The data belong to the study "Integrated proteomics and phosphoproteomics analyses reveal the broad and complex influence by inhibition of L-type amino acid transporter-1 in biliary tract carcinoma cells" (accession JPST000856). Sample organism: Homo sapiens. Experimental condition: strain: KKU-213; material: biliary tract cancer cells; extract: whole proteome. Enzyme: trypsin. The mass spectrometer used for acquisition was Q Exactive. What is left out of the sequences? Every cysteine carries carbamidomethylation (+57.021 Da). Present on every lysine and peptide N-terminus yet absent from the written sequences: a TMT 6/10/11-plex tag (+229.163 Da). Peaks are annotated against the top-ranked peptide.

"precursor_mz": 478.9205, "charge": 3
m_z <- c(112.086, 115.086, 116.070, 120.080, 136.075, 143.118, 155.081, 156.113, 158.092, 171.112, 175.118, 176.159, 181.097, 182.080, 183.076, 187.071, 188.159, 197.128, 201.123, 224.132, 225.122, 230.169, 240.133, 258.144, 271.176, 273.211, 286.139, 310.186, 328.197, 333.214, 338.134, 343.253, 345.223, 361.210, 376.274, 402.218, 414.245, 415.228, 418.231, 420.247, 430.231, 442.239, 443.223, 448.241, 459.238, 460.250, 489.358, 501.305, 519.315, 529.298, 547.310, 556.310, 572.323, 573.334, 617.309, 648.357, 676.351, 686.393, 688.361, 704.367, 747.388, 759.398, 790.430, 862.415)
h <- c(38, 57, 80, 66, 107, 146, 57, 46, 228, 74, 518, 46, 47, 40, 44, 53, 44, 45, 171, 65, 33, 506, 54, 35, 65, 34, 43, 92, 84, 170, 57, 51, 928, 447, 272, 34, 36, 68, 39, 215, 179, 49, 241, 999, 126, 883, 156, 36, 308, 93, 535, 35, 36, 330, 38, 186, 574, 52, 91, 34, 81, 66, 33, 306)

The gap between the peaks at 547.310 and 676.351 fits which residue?
The residue matching the gap of 129.041 is glutamate (E), residue mass 129.043.

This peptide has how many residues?
11 amino acid residues.

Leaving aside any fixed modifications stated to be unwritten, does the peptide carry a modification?
Yes, it is modified: deamidation on N8.

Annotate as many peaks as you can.
175.118 y1
345.223 y3
460.250 y4
573.334 y5
688.361 y6
759.398 y7
361.210 b1
448.241 b2
547.310 b3
676.351 b4
747.388 b5
862.415 b6
158.092 y1-NH3
271.176 y2-NH3
328.197 y3-NH3
442.239 y4-H2O
443.223 y4-NH3
556.310 y5-NH3
430.231 b2-H2O
529.298 b3-H2O
333.214 a1
420.247 a2
519.315 a3
648.357 a4
143.118 internal GL-CO
171.112 internal GL
187.071 internal AD
286.139 internal IN[Deamidated]G
112.086 Imm-R-NH3
230.169 tag ion

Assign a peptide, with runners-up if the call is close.
1) MSVEADIN[Deamidated]GLR [near certain]

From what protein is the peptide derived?
Keratin, type I cytoskeletal 14 (KRT14, P02533), residues 212 to 222; it is shared, with other genes numbering 1.

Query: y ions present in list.
y1, y3, y4, y5, y6 and y7.

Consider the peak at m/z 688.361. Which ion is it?
Identity of m/z 688.361: y6 - the last 6 residues (DINGLR), charge 1+.